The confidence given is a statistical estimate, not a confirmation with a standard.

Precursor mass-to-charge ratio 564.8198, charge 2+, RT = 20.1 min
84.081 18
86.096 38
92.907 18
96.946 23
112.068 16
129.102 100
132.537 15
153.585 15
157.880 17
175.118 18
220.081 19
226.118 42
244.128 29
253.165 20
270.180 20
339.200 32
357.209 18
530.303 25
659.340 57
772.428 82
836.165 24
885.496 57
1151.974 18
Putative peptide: DKLIEQQVR 0.99
Elemental formula: C48H85N15O16 | Calculated mass: 1127.6299 Da | Mass error: -4.3 ppm | Intensity explained: 50% | Protein: Isoprenyl transferase (ispU, A0A0K2GA60) | Neutral mass: 1127.625 Da
Matched peaks:
84.081,immonium K-17
86.096,immonium L/I
175.118,y1
226.118,b2-18
244.128,b2
339.200,b3-18
357.209,b3
530.303,y4
659.340,y5
772.428,y6

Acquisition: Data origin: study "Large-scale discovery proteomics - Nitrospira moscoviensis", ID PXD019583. In terms of species, the sample is from Nitrospira moscoviensis. Digestion protease: trypsin. The instrument was Q Exactive.